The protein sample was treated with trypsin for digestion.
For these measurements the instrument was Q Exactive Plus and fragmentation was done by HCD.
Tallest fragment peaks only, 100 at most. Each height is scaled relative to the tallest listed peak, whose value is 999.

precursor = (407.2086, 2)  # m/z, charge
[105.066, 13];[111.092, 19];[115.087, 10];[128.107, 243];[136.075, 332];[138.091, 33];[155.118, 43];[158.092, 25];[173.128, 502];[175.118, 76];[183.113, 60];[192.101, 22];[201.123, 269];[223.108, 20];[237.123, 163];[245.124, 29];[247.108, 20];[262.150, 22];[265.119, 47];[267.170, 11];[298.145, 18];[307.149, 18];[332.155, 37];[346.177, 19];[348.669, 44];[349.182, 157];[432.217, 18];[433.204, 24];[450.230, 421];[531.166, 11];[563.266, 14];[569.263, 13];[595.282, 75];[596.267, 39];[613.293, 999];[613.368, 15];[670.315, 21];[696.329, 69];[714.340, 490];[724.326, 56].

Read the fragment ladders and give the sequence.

A precursor at m/z 407.2086 with charge 2+ means a neutral mass of 812.403 Da.

The y ladder begins at 19.018 (water plus a proton) and is read from the C-terminus:
y1 175.118: +156.100 = R
y2 262.150: +87.032 = S
y3 349.182: +87.032 = S
y4 450.230: +101.048 = T
y5 613.293: +163.063 = Y
y6 714.340: +101.047 = T
The gap from the last y ion to the whole peptide (MH+) is 99.07, which corresponds to V

This spectrum was matched to VTYTSSR, which has a computed mass of 812.403 Da.

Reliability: 0.99
Marked peaks: 136.075 immonium Y, 158.092 y1-NH3, 173.128 a2, 175.118 y1, 183.113 b2-H2O, 201.123 b2, 237.123 int. TY-CO, 245.124 y2-NH3, 247.108 int. TY-H2O, 262.150 y2, 265.119 int. TY, 298.145 y5-H2O++, 307.149 y5++, 332.155 y3-NH3, 346.177 b3-H2O, 348.669 y6-H2O++, 349.182 y3, 432.217 y4-H2O, 433.204 y4-NH3, 450.230 y4, 595.282 y5-H2O, 596.267 y5-NH3, 613.293 y5, 696.329 y6-H2O, 714.340 y6